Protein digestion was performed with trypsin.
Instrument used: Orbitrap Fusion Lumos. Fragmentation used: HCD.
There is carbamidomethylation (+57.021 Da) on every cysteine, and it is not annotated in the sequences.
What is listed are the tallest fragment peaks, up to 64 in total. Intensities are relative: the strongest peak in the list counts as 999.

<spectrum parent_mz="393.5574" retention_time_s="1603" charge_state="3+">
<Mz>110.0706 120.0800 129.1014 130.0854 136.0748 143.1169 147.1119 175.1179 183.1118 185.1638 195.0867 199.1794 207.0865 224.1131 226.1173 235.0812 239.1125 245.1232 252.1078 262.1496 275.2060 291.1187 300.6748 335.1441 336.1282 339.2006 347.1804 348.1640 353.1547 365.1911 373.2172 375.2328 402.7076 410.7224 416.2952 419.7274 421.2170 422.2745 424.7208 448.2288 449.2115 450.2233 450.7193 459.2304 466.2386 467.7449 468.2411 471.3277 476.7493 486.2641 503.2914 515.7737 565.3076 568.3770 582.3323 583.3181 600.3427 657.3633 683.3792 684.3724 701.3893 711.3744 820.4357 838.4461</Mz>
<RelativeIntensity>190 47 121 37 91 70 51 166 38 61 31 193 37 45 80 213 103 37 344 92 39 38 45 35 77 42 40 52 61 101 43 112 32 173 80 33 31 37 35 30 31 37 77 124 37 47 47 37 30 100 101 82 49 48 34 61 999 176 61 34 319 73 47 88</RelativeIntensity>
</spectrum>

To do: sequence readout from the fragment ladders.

Precursor neutral mass is 1177.650 Da (m/z 393.5574, charge state 3+).

y series, C-terminal end first, starting from the mass of water plus a proton (19.018):
y1 175.1179: +156.1001 = R
y2 262.1496: +87.0317 = S
y3 375.2328: +113.0832 = L/I
y4 503.2914: +128.0586 = Q
y5 600.3427: +97.0513 = P
y6 701.3893: +101.0466 = T
y7 838.4461: +137.0568 = H
The gap from the last y ion to the whole peptide (MH+) is 340.21, which corresponds to a gap, left open

Putting the steps together: (340.21 Da)HTPQLSR. This is not a full sequence. I and L are not distinguished.

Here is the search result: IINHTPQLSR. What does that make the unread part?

340.21: IIN, 340.211 by calculation
The whole peptide comes to 1177.657 Da, against 1177.650 measured.

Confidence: 0.99
Ion assignments: [(110.07, "immonium H"), (175.12, "y1"), (199.18, "a2"), (224.11, "internal NH-CO"), (226.12, "internal PQ"), (239.11, "internal HT"), (245.12, "y2-NH3"), (252.11, "internal NH"), (262.15, "y2"), (300.67, "y5 2+"), (335.14, "internal NHT-H2O"), (339.20, "internal PQL"), (353.15, "internal NHT"), (365.19, "internal INH"), (375.23, "y3"), (410.72, "y7-H2O 2+"), (419.73, "y7 2+"), (466.24, "internal INHT"), (467.74, "y8-H2O 2+"), (476.75, "y8 2+"), (486.26, "y4-NH3"), (503.29, "y4"), (582.33, "y5-H2O"), (583.32, "y5-NH3"), (600.34, "y5"), (683.38, "y6-H2O"), (701.39, "y6"), (820.44, "y7-H2O"), (838.45, "y7")]